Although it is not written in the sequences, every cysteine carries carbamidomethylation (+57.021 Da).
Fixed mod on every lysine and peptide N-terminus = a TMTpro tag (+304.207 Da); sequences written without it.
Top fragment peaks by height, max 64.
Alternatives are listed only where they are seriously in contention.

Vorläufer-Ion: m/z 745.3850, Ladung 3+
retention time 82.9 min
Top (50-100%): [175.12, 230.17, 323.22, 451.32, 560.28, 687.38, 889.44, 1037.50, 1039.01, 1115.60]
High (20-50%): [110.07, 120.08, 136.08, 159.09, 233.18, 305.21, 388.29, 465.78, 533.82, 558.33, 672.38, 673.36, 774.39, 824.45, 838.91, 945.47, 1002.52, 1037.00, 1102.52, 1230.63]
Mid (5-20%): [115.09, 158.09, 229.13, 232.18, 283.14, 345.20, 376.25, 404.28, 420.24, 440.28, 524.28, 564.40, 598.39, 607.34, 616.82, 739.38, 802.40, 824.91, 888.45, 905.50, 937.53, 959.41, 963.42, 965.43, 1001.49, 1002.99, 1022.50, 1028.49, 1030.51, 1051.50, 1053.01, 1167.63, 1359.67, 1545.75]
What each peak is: 175.12 -> y1 +R, 558.33 -> y5, 687.38 -> y6 +E, 802.40 -> y7 +D, 889.44 -> y8 +S, 1002.52 -> y9 +L, 1115.60 -> y10 +I, 1230.63 -> y11 +D, 1359.67 -> y12 +E, 1545.75 -> y13 +W, 345.20 -> b3 2+ +NNR, 560.28 -> b6 2+ +WED, 616.82 -> b7 2+ +I, 673.36 -> b8 2+ +L, 774.39 -> b10 2+ +SD, 838.91 -> b11 2+ +E, 888.45 -> b12 2+ +V, 945.47 -> b13 2+ +N, 158.09 -> y1-NH3, 229.13 -> y2-NH3, 672.38 -> b3-NH3, 1102.52 -> b6-NH3, 739.38 -> precursor-H2O 3+, 159.09 -> imm W, 305.21 -> tag ion
Candidate peptides: {"NNRWEDILSDEVNVAR": "99%"}
PTMs: only the fixed ones
Theoretical neutral mass: 2233.1412 Da
Share of listed intensity explained: 47%
Bond coverage: 12 of 15
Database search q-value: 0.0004
Protein's organism: Homo sapiens
Neutral mass: 2233.133 Da

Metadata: Taxonomy: Homo sapiens. Proteins were subjected to digestion with trypsin. Instrument used: Orbitrap Exploris 480. Fragmentation used: HCD.